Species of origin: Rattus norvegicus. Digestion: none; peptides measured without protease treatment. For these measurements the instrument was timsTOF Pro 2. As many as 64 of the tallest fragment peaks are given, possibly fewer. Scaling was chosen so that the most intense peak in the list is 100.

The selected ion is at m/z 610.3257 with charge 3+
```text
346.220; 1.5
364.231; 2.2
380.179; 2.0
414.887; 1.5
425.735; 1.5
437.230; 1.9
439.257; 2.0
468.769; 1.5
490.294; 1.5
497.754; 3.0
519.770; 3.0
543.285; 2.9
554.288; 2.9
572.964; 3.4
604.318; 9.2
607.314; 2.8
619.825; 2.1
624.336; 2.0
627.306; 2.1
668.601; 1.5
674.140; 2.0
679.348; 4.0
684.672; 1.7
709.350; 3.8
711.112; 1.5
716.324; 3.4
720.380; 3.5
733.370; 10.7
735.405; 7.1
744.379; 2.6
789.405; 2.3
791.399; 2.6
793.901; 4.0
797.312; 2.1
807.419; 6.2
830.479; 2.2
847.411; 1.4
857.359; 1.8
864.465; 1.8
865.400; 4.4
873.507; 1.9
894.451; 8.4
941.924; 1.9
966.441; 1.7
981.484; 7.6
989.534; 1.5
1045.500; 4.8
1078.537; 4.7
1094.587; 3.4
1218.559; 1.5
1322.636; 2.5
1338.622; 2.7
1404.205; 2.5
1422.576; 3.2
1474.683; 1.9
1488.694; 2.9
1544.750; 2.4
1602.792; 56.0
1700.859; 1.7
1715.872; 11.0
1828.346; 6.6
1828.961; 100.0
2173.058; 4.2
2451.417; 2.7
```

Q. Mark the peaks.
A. [(346.22, "b3-H2O"), (364.23, "b3"), (490.29, "y4"), (604.32, "prec-H2O 3+"), (607.31, "b5"), (619.83, "b11 2+"), (720.38, "y6"), (733.37, "y13 2+"), (735.41, "b6"), (789.41, "y7-H2O"), (791.40, "b14 2+"), (807.42, "y7"), (830.48, "b7-H2O"), (894.45, "y8"), (981.48, "y9"), (1322.64, "b12-NH3"), (1602.79, "y14"), (1715.87, "y15"), (1828.96, "prec")]

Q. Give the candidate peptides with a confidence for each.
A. LLHENKLSSSETKNTK (confident, 99%)

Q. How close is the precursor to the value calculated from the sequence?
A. The mass error is -7.5 ppm, as the calculated m/z is 610.3303.

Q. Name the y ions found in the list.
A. y4, y6, y7, y8, y9, y13, y14 and y15.